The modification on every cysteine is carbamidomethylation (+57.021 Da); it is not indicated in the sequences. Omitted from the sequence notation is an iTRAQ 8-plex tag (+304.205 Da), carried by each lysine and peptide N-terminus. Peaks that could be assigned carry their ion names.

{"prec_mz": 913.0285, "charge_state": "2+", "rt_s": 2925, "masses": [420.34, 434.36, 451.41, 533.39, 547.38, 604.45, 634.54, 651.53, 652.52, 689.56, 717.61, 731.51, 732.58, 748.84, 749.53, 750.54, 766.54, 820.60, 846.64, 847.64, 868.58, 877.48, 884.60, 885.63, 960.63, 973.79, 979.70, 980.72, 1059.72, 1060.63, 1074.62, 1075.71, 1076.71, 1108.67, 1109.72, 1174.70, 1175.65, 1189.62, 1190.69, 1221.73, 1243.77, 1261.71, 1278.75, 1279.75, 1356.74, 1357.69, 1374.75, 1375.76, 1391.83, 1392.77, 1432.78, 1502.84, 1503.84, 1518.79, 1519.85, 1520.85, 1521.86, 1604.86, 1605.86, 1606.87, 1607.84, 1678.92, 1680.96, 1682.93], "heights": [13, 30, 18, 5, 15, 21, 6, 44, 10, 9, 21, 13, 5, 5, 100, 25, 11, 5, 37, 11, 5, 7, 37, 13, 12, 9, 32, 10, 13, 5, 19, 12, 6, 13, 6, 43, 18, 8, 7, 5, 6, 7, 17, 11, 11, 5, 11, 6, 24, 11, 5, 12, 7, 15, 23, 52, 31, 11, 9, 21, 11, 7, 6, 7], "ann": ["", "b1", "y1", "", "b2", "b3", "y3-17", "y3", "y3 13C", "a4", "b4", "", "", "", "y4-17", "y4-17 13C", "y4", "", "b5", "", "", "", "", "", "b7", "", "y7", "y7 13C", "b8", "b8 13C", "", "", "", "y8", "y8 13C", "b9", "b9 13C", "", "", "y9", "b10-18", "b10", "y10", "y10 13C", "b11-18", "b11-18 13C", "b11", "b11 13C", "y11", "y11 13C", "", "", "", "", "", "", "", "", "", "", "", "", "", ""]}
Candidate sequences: {"ELGLEGGVDSLK": "high, 99%"}
Modifications: only the fixed ones | Calculated monoisotopic mass: 1824.0454 Da | Explained intensity: 61% | Bonds covered: 10 of 11 | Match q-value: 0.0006 | Protein: DnaJ heat shock protein family (Hsp40) member C9 (Dnajc9, A0ABK0KXH0) | Location: 206-217

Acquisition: organism=Rattus rattus. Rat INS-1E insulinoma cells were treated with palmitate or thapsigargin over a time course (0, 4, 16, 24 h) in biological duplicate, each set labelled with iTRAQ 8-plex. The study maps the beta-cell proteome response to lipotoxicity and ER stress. Experimental condition: material: INS-1E insulinoma cells; strain: INS-1E. Protease for the digest: trypsin. Setup: LTQ Orbitrap Velos, CID. The fragment scans are low resolution (about ±0.5 m/z).